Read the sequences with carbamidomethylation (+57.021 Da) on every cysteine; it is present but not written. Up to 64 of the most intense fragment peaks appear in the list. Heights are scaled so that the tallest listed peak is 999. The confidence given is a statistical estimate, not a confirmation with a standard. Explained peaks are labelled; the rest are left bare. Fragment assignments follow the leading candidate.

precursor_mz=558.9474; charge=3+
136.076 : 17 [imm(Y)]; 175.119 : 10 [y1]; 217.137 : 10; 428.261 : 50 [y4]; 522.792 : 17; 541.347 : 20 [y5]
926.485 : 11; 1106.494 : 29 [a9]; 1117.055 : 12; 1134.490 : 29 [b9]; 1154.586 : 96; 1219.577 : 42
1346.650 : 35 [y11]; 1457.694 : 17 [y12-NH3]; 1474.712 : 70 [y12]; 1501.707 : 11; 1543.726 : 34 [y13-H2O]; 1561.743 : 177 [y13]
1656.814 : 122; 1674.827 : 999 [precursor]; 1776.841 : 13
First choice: LSQYQEPLHLPGVR, carrying a calcium ion in place of two protons (+37.947 Da) at an undetermined site
Conf.: uncertain
Measured neutral mass: 1673.820 Da

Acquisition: The biological source of the sample is Homo sapiens. The sample: strain: Jurkat T cells with Raji B cells; material: cell lysate; extract: Strep-Tactin affinity purification of PD-1 complexes. Digest: trypsin. Run on Orbitrap Fusion Lumos. Fragment m/z values are singly charged equivalents where a charge could be assigned, and as recorded otherwise.